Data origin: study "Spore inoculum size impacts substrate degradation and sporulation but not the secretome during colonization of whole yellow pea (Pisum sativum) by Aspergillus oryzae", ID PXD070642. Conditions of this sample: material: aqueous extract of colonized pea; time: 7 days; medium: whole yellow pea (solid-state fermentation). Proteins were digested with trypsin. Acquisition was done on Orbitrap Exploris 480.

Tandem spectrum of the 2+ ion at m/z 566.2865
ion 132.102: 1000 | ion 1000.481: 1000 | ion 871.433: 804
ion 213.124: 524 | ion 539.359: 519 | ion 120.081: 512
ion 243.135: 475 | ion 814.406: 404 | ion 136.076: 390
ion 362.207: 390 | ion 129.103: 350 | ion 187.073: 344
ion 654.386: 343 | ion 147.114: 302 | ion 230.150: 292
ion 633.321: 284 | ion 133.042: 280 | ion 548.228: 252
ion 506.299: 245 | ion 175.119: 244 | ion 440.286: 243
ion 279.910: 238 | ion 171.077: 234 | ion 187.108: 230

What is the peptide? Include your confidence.
KPTIVDC[Carbamidomethyl]GEL (99%)

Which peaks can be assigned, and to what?
  132.10 y1
  440.29 b4
  539.36 b5
  654.39 b6
  814.41 b7
  871.43 b8
  1000.48 b9
  243.14 y2-H2O
  187.07 internal GE
  133.04 C(cam) immonium

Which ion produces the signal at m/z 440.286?
You are looking at b4 at m/z 440.286, which corresponds to the first 4 residues (KPTI), charge 1+.

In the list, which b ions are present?
b4, b5, b6, b7, b8 and b9.